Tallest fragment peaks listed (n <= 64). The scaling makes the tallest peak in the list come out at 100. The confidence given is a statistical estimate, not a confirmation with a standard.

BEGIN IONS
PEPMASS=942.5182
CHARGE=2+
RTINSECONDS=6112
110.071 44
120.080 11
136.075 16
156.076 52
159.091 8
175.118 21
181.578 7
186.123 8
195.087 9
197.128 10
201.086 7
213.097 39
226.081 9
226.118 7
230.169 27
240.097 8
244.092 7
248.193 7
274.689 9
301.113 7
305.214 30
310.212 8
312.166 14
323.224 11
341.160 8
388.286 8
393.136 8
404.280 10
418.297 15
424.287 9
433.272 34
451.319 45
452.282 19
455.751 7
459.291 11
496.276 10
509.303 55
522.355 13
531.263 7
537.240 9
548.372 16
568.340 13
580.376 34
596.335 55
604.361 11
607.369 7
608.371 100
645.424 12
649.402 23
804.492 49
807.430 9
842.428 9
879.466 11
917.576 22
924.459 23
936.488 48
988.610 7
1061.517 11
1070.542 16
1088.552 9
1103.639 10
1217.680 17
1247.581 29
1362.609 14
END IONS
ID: [+304.2071]-FGVPVIADGGIQNVGH
ID confidence: 0.99
PTMs: a TMTpro tag on the N-terminus; Monoisotopic mass: 1883.0226 Da; Explained intensity: 48%; From protein: Inosine-5'-monophosphate dehydrogenase 2 (Impdh2, P24547); Position in protein: 357-372; Measured neutral mass: 1883.022 Da; Order not shown by the fragments: P4-V5, I11-N13
Assignments: 110.07 (H immonium); 120.08 (F immonium); 156.08 (y1); 195.09 (y2-H2O); 197.13 (internal VP); 213.10 (y2); 244.09 (internal ADG); 301.11 (internal ADGG); 305.21 (whole tag); 310.21 (internal PVI); 312.17 (y3); 424.29 (a1); 452.28 (b1); 496.28 (internal PVIAD); 509.30 (b2); 537.24 (y5-NH3); 580.38 (a3); 608.37 (b3); 804.49 (b5); 917.58 (b6); 988.61 (b7); 1103.64 (b8); 1217.68 (b10)

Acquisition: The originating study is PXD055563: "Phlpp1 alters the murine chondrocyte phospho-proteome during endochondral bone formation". Source species: Mus musculus. Recorded for this sample: material: chondrocytes; extract: total protein (unenriched); fraction: 11. Peptides were produced with trypsin as the protease. Measured on Orbitrap Fusion Lumos.